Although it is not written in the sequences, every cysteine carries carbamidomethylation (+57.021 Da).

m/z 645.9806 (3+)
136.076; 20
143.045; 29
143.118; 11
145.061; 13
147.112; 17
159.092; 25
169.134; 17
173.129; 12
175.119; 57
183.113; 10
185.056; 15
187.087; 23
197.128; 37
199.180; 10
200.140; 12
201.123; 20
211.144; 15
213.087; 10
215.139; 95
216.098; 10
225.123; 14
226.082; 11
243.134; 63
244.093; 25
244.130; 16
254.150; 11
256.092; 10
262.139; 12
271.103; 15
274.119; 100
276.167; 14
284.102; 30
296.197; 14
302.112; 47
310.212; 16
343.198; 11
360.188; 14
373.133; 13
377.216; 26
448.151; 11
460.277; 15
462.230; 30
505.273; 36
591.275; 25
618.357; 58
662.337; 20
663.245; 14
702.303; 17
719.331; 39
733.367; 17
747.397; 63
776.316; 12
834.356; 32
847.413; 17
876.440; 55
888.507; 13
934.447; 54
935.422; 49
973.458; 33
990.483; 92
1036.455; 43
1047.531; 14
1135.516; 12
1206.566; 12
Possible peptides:
1) GSSGVGLTAAVTTDQETGER | 0.99
Precursor mass error: +1.0 ppm
From protein: DNA replication licensing factor MCM3 (MCM3, P25205)
Protein's organism: Homo sapiens
Interpreted peaks: 145.061 b2; 175.119 y1; 244.130 int. SGV; 271.103 b4-18; 343.198 int. GLTA; 373.133 int. DQE; 462.230 y4; 591.275 y5; 702.303 y6-17; 719.331 y6; 834.356 y7; 1036.455 y9; 1135.516 y10; 1206.566 y11
Likely co-fragmented peptide: DWNEELQTTR, 2+, precursor 646.30. Ions: 276.167 y2; 302.112 b2; 377.216 y3; 505.273 y4; 618.357 y5; 747.397 y6; 876.440 y7; 990.483 y8

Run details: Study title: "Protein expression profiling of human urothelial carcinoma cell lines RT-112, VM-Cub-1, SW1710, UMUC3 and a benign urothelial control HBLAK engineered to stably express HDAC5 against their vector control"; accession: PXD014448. Material from Homo sapiens was analysed. The sample: strain: UM-UC-3; material: cultured cells; genotype: HDAC5 overexpression (lentiviral); health: urothelial carcinoma; medium: DMEM GlutaMAX with 10% fetal calf serum. Digestion was done with trypsin. Acquisition details: instrument Q Exactive, fragmentation HCD.